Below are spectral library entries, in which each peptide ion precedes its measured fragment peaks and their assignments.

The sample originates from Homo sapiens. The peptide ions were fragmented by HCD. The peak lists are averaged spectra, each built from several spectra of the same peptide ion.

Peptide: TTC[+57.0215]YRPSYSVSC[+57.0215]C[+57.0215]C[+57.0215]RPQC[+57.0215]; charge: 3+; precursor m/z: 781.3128
```
* 101.07:6% = imm. Q
* 105.07:13%
* 112.08:7%
* 112.09:7% = imm. R-NH3
* 116.02:9%
* 129.10:11%
* 130.09:46%
* 133.04:88% = imm. C(cam)
* 136.08:25% = imm. Y
* 147.11:12%
* 157.10:26%
* 159.11:10% = internal SV-CO
* 162.02:9%
* 175.11:51% = a2
* 175.12:15%
* 178.06:19%
* 179.05:46% = y1
* 185.09:16% = b2-H2O
* 187.11:8% = internal SV
* 203.10:38% = b2
* 213.03:7%
* 226.12:23% = internal PQ
* 248.07:18% = internal SC[+57.0215]
* 289.10:8% = y2-H2O
* 290.08:5% = y2-NH3
* 300.11:6%
* 321.07:12% = internal C[+57.0215]C[+57.0215]
* 345.12:9% = b3-H2O
* 387.13:8% = y3-NH3
* 404.16:42% = y3
* 520.68:7% = y7++
* 549.74:15% = b9-H2O++
* 558.74:13% = b9++
* 560.26:28% = y4
* 682.30:27% = b5
* 720.29:49% = y5
* 724.23:10%
* 863.30:8% = y6-NH3
* 866.38:6% = b7
* 880.32:75% = y6
* 896.37:10%
* 914.38:7%
* 949.34:8%
* 955.89:6%
* 969.89:16% = b15++
* 990.40:15% = y15++
* 1001.45:8% = a8
* 1029.45:12% = b8
* 1040.35:53% = y7
* 1061.91:8% = y16-NH3++
* 1068.44:11%
* 1068.95:17%
* 1070.42:52% = y16++
* 1082.45:13% = b17++
* 1088.48:13% = a9
* 1098.47:31% = b9-H2O
* 1110.36:7% = y8-NH3
* 1116.48:43% = b9
* 1127.39:100% = y8
* 1187.55:29% = a10
* 1215.54:21% = b10
* 1226.45:5% = y9
* 1274.59:6% = a11
* 1302.58:7% = b11
```
Probability: 99%

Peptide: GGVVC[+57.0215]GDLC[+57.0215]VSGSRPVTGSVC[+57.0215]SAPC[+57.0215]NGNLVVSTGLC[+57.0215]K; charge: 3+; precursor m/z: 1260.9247
```
* 129.10:11% = y1-H2O
* 133.04:21% = imm. C(cam)
* 169.10:7% = internal AP
* 175.12:10%
* 186.12:10% = a3
* 214.12:68% = b3
* 230.09:5% = internal PC[+57.0215]-CO
* 258.09:13% = internal PC[+57.0215]
* 260.11:13% = internal VC[+57.0215]
* 275.08:5% = internal C[+57.0215]N
* 276.10:15%
* 283.14:3%
* 285.19:20% = a4
* 307.14:30% = y2
* 313.19:22% = b4
* 333.09:20% = internal C[+57.0215]GD
* 346.15:5%
* 373.12:4%
* 374.15:19%
* 432.15:10% = internal VC[+57.0215]GD
* 445.22:4% = a5
* 446.17:8% = internal C[+57.0215]GDL
* 473.22:7% = b5
* 477.25:22% = y4
* 544.18:6%
* 578.30:21% = y5
* 627.26:5% = b7-H2O
* 645.27:5% = b7
* 657.27:8%
* 659.28:3%
* 665.33:85% = y6
* 756.34:9%
* 758.35:14% = b8
* 760.37:63%
* 764.40:60% = y7
* 795.89:3%
* 855.40:9%
* 863.47:27% = y8
* 918.38:7% = b9
* 928.49:3%
* 976.55:10% = y9
* 1017.45:3% = b10
* 1090.59:4% = y10
* 1092.46:4%
* 1147.61:63% = y11
* 1216.63:3%
* 1246.59:9%
* 1262.64:40%
* 1267.61:5%
* 1339.64:8%
* 1383.16:28%
* 1404.64:15% = b14
* 1422.68:7%
* 1432.69:11%
* 1501.71:4%
* 1502.71:7%
* 1505.69:4%
* 1512.71:14%
* 1519.73:100%
* 1569.25:8%
* 1590.77:10%
* 1600.76:7% = b16
* 1655.27:10%
* 1735.28:13%
```
Probability: 99%

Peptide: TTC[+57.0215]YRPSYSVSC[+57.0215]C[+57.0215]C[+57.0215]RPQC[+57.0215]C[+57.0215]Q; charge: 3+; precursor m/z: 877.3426
```
* 101.07:9% = imm. Q
* 112.09:6% = imm. R-NH3
* 115.09:7%
* 116.02:8%
* 130.05:28% = y1-NH3
* 130.09:37%
* 133.04:100% = imm. C(cam)
* 136.08:19% = imm. Y
* 139.05:7%
* 147.08:44% = y1
* 157.10:24%
* 175.11:47% = a2
* 175.12:17%
* 178.06:43%
* 178.25:15%
* 179.05:18%
* 185.09:14% = b2-H2O
* 203.10:38% = b2
* 214.08:9%
* 226.12:13% = internal PQ
* 230.06:6% = internal SC[+57.0215]-H2O
* 232.11:7%
* 248.07:11% = internal SC[+57.0215]
* 272.17:15%
* 273.05:7%
* 287.08:9%
* 289.10:28% = y2-H2O
* 290.08:14% = y2-NH3
* 307.11:46% = y2
* 317.09:7%
* 321.07:38% = internal C[+57.0215]C[+57.0215]
* 345.12:9% = b3-H2O
* 386.15:14% = internal PQC[+57.0215]
* 449.13:11% = y3-H2O
* 467.14:28% = y3
* 622.31:6%
* 667.82:8%
* 682.30:23% = b5
* 692.25:30% = y5
* 848.35:18% = y6
* 913.38:13%
* 955.89:13%
* 956.38:10%
* 969.88:31% = b15++
* 996.88:9%
* 1008.38:28% = y7
* 1051.90:7%
* 1068.44:24%
* 1082.44:24% = b17++
* 1098.47:6% = b9-H2O
* 1116.48:11% = b9
* 1116.95:10%
* 1117.46:21%
* 1134.44:6% = y17++
* 1148.46:30%
* 1162.45:6% = b18++
* 1168.41:25% = y8
* 1187.55:8%
* 1214.46:30% = y18++
* 1215.44:10%
* 1228.47:21%
* 1257.49:6%
* 1328.45:9% = y9
* 1415.47:17% = y10
```
Probability: 99%